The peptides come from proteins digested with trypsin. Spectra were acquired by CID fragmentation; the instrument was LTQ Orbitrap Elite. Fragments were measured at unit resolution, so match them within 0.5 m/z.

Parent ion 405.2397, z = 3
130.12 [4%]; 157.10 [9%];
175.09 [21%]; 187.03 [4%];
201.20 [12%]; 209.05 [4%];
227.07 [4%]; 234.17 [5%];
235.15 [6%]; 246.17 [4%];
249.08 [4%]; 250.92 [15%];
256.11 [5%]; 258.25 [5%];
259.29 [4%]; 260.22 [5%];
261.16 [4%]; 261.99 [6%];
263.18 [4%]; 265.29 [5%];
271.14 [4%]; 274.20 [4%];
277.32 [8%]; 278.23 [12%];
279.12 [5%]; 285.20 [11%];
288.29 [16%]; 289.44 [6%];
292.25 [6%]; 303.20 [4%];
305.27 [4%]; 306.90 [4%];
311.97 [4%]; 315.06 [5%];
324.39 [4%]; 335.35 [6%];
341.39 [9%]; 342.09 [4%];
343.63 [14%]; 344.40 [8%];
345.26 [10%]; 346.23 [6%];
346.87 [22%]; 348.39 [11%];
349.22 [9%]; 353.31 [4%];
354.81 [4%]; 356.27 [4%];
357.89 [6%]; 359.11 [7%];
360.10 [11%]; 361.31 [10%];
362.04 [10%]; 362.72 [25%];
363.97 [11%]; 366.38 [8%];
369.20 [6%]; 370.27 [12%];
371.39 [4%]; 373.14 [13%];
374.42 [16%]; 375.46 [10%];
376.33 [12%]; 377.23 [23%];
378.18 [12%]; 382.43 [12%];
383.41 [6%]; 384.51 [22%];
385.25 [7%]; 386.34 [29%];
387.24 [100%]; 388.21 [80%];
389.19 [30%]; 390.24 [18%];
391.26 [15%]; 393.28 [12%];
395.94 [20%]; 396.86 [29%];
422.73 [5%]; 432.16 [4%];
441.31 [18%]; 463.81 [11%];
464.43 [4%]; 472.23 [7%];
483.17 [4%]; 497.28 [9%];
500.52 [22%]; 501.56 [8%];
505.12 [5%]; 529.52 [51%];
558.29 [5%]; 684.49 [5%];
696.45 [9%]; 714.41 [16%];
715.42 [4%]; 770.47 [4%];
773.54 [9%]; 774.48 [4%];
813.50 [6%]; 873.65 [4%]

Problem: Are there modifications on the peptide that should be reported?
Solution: No modification to report.

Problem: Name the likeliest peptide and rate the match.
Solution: GVNAVSWVLIR (99%)

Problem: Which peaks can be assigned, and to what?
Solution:
387.24: y6^2
529.52: y9^2
500.52: y4
175.09: y1
441.31: b5
288.29: y2
714.41: b7
250.92: y4^2
201.20: y3^2
157.10: b2
773.54: y6
696.45: b7-H2O
501.56: y4 iso1
813.50: b8
774.48: y6 iso1
715.42: b7 iso1